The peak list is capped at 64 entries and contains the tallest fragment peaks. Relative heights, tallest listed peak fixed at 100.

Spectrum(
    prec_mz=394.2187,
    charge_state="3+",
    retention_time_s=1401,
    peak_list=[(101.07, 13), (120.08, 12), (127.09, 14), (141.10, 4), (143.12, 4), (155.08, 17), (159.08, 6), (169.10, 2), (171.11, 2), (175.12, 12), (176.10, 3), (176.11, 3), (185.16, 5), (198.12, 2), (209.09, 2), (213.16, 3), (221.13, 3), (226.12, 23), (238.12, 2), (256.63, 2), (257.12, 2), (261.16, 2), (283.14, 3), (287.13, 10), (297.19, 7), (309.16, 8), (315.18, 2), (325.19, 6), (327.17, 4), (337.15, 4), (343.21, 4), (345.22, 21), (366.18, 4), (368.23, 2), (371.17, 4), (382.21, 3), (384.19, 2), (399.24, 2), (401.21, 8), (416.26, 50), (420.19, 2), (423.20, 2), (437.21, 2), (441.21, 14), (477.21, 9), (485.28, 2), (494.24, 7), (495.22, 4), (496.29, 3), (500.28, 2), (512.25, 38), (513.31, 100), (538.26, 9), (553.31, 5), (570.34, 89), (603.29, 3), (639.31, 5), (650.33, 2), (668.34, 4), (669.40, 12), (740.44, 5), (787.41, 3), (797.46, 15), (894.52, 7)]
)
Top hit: TGQPGAVGPAGIR, probability 99%
Chemical formula: C50H85N17O16
Monoisotopic mass: 1179.6360 Da
Precursor error: -1.5 ppm
Explained intensity: 81%
Source protein: Collagen type I alpha 2 chain (COL1A2, A0A8C6E6G6)
Neutral mass: 1179.634 Da
Fragment ions: y(1) at 175.12; y(3) at 345.22; y(4) at 416.26; y(5) at 513.31; y(6) at 570.34; y(7) at 669.40; y(8) at 740.44; y(9) at 797.46; y(9)++ at 399.24; y(10) at 894.52; b(2) at 159.08; b(3) at 287.13; b(4) at 384.19; b(5) at 441.21; b(6) at 512.25; b(8) at 668.34; y(5)-NH3 at 496.29; y(6)-NH3 at 553.31; b(4)-H2O at 366.18; b(5)-H2O at 423.20; b(6)-H2O at 494.24; b(6)-NH3 at 495.22; b(8)-H2O at 650.33; internal PG-CO at 127.09; internal PA-CO at 141.10; internal AV-CO at 143.12; internal PG at 155.08; internal PA at 169.10; internal AV at 171.11; internal QP-CO at 198.12; internal QP at 226.12; internal GQP at 283.14; internal PGAV at 325.19; internal PGAVG at 382.21; imm(Q) at 101.07

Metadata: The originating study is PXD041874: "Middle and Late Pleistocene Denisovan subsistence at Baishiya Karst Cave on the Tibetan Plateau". Experimental condition: material: bone; setting: modern reference specimen. Protein digestion was performed with trypsin. Spectra from Orbitrap Exploris 480.